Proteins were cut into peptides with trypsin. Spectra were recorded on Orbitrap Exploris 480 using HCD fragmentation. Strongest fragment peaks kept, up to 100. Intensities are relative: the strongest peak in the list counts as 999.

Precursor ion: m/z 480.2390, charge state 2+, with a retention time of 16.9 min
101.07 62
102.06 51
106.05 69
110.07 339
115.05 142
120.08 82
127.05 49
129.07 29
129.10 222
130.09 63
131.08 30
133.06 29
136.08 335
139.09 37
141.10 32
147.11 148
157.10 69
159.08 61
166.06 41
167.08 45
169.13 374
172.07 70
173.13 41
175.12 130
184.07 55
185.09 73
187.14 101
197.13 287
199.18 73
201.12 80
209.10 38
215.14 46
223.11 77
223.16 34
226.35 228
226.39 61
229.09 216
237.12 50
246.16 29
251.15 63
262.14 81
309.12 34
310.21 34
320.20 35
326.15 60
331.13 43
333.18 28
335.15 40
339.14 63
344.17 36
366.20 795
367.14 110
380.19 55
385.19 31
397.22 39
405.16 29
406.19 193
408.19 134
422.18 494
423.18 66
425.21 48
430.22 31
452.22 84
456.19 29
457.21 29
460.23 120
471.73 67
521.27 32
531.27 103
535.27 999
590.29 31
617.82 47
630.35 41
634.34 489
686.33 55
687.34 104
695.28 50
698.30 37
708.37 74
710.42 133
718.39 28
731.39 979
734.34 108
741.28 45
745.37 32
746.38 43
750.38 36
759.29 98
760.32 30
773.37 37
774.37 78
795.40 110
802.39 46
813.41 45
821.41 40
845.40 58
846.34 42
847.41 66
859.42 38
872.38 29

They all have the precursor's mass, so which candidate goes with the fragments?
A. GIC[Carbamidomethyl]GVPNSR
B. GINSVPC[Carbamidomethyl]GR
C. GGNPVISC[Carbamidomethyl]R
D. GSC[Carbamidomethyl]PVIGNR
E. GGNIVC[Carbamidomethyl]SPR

Option C. Matched fragment ions of the b and y series: 2 for A, 1 for B, 11 for C, 1 for D and 5 for E.

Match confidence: very strong
Annotation:
535.27,y4
731.39,y6
366.20,y6^2+
422.18,y3
634.34,y5
169.13,int PV-28
197.13,int PV
229.09,b3
115.05,b2
408.19,b5-17
175.12,y1
201.12,int IS
172.07,int GN
471.73,p-17^2+
326.15,b4
425.21,b5
173.13,int IS-28
335.15,y2
397.22,a5
310.21,int PVI
309.12,b4-17
521.27,b6-17
405.16,y3-17